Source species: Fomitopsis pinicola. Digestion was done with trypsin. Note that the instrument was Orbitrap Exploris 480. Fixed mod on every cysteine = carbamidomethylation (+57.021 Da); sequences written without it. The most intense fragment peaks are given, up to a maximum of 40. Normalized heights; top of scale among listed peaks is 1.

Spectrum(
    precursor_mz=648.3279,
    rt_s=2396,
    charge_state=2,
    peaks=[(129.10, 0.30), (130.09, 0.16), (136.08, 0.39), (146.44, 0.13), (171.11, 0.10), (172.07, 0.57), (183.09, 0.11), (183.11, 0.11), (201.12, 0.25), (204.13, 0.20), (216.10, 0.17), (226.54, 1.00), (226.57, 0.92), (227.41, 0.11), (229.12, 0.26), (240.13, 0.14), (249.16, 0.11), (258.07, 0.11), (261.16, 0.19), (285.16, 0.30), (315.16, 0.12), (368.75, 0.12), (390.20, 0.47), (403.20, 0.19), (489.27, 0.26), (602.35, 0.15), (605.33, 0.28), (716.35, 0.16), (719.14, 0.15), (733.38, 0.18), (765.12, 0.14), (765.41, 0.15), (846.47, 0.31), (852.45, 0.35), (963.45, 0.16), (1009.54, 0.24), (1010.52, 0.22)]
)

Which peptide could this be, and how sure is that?
* LDSQSYLVGEGK (secure, 99%)

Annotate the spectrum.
[(390.20, "y(4)"), (136.08, "immonium Y"), (852.45, "y(8)"), (129.10, "y(1)-H2O"), (489.27, "y(5)"), (229.12, "b(2)"), (201.12, "a(2)"), (204.13, "y(2)"), (130.09, "y(1)-NH3"), (602.35, "y(6)"), (765.41, "y(7)"), (315.16, "y(3)-H2O")]
Looks chimeric with: GNLYLQSSGLNK, 2+, precursor 647.34. Ions: b(2) 172.07, y(2) 261.16, b(3) 285.16, y(6) 605.33, y(7) 733.38, y(8) 846.47, y(9) 1009.54